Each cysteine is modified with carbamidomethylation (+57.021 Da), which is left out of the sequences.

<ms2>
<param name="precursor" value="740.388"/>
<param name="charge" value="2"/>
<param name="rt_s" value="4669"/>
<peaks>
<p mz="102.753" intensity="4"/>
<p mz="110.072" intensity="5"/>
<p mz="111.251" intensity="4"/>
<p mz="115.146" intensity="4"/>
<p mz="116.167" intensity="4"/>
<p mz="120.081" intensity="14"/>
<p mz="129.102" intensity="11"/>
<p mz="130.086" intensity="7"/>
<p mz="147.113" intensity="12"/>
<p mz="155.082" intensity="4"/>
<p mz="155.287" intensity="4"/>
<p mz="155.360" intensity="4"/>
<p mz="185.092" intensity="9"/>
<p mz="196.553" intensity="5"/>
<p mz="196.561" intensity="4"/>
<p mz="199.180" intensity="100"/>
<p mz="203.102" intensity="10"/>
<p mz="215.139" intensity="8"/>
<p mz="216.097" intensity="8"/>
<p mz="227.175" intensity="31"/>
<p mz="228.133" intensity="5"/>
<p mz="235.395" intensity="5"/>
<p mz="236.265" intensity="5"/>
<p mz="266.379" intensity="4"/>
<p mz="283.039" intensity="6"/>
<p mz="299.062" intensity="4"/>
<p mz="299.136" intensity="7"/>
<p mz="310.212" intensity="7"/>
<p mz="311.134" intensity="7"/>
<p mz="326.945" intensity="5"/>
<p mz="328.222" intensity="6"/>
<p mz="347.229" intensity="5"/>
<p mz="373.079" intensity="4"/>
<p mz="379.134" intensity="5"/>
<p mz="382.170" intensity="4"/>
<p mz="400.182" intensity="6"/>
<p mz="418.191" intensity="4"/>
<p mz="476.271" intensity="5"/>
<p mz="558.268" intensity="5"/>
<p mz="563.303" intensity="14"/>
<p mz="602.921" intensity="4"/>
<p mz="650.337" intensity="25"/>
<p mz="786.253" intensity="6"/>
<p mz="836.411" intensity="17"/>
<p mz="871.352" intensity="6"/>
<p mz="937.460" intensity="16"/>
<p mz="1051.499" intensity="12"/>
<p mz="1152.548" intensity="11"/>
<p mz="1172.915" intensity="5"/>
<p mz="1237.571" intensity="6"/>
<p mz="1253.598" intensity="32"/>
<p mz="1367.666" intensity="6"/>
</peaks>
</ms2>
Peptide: IITTNTWSSELSK (prob. 0.99)
Modifications: none
Elemental formula: C65H106N16O23
Calculated monoisotopic mass: 1478.7617 Da
Explained intensity: 69%
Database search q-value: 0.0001
Protein match: UDP-glucose 6-dehydrogenase (UGDH, A0A671TG35)
Residues: 208-220
Order taken from the database: L11-S12
Fragment matches: 199.180: a2, 1253.598: y11, 227.175: b2, 650.337: y6, 836.411: y7, 937.460: y8, 563.303: y5, 147.113: y1, 1051.499: y9, 1152.548: y10, 129.102: y1-H2O, 203.102: internal TT, 185.092: internal TT-H2O, 216.097: internal TN, 215.139: internal IT, 310.212: b3-H2O, 130.086: y1-NH3, 328.222: b3, 476.271: y4, 347.229: y3, 418.191: internal TTNT

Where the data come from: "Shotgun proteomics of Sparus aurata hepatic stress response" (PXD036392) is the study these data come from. The sample was obtained from Sparus aurata. The sample: material: liver; trial: overcrowding; time: 54 days. Peptides were generated by digestion with trypsin. Tandem mass spectra were obtained on Q Exactive.